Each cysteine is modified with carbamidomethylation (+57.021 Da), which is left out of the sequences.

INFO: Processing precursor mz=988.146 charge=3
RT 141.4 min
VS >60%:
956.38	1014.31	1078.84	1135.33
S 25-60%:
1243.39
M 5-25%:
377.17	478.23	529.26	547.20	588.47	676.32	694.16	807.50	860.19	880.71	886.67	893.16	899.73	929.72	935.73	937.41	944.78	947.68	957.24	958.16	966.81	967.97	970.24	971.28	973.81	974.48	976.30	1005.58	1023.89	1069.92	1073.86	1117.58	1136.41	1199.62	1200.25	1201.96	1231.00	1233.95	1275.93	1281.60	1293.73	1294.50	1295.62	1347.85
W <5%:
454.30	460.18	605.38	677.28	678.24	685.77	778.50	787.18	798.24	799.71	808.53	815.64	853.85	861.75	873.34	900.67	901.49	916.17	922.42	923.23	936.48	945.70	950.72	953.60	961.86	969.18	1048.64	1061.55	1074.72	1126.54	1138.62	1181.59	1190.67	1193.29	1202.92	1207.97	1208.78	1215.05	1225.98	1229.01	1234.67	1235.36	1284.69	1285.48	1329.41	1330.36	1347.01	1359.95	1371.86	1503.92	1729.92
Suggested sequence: (+43.01)-DFATSELEDNPAYQYAVVRNVLYNK
Confidence: 90%
Modifications: carbamylation on the N-terminus; Share of listed intensity explained: 55%; Cleavages seen: 12 of 24; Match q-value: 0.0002; Measured neutral mass: 2961.416 Da; Residues whose order the peaks leave open: P11-A12, Y13-V17, V18-K25
Interpreted peaks: 1078.84 (y18++), 1135.33 (y19++), 1014.31 (y17++), 956.38 (y16++), 1243.39 (y21++), 929.72 (b16++ or y24-H2O+++), 1293.73 (y22++), 676.32 (b6-H2O or y17+++), 935.73 (y24+++), 899.73 (y15++), 478.23 (b4), 807.50 (b7), 1069.92 (y18-H2O++ or y18-NH3++), 1199.62 (y20++), 694.16 (b6), 547.20 (b5-H2O), 377.17 (b3), 1005.58 (y8), 815.64 (y13++), 808.53 (b7 isotope), 460.18 (b4-H2O), 1329.41 (y23++)

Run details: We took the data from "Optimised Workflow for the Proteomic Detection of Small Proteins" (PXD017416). Origin (species): Bacillus subtilis subsp. subtilis str. 168. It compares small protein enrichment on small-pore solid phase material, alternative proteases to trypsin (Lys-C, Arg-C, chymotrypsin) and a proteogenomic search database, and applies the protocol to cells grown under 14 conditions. Sample conditions: strain: 168 trp+; material: cells; extract: Lys-C digest; method: LTQ Orbitrap Elite, CID. Proteolysis: trypsin. Fragmentation was done with CID. MS2 resolution: low (0.5 m/z tolerance).